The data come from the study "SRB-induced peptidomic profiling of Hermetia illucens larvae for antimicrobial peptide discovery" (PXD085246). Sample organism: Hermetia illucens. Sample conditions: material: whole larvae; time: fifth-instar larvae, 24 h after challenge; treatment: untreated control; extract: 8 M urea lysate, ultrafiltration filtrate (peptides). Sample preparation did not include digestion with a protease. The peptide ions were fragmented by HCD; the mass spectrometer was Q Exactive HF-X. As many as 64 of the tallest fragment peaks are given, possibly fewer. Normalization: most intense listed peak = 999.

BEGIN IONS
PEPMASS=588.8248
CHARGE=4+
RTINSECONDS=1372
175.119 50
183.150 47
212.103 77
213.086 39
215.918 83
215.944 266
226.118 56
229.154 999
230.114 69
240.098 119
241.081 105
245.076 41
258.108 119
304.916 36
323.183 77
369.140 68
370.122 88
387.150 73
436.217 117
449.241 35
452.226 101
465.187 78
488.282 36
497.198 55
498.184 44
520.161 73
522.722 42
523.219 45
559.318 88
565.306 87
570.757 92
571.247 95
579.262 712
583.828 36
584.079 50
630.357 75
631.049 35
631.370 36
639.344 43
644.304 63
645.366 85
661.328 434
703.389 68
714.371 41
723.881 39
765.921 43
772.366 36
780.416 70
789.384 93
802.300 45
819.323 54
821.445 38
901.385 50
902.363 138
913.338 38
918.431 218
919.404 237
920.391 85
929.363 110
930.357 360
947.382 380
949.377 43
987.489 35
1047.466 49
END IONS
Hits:
1. RHLYHRNPAGVGSITKIYGGR | 0.60
Neutral mass: 2351.270 Da
Peak annotations: y4 452.23, y5 565.31, y1 175.12, b13-H2O++ 714.37, b15-H2O++ 821.45